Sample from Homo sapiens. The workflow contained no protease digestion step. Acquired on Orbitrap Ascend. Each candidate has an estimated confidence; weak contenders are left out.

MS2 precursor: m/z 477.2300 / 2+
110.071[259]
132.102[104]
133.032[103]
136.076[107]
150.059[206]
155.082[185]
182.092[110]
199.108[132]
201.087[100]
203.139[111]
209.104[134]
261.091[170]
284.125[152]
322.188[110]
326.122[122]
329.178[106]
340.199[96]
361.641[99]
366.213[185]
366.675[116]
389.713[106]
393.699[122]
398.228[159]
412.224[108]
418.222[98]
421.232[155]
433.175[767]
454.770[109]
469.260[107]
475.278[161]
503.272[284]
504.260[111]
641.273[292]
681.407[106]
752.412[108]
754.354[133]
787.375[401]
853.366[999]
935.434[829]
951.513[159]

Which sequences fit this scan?
1. QAIAHPGEM, probability 99%

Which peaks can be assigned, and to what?
110.071 imm H, 150.059 y1+, 182.092 b2-H2O+, 261.091 y2-H2O+, 284.125 internal PGE, 322.188 internal IAH, 329.178 b7-H2O++, 366.213 b4-H2O+, 393.699 b8-H2O++, 433.175 y4+, 503.272 b5-H2O+, 504.260 b5-NH3+, 641.273 y6+, 754.354 y7+, 787.375 b8-NH3+

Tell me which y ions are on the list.
y1, y4, y6 and y7.

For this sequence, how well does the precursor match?
The theoretical value, m/z 477.2291, yields a relative error of +1.9 ppm.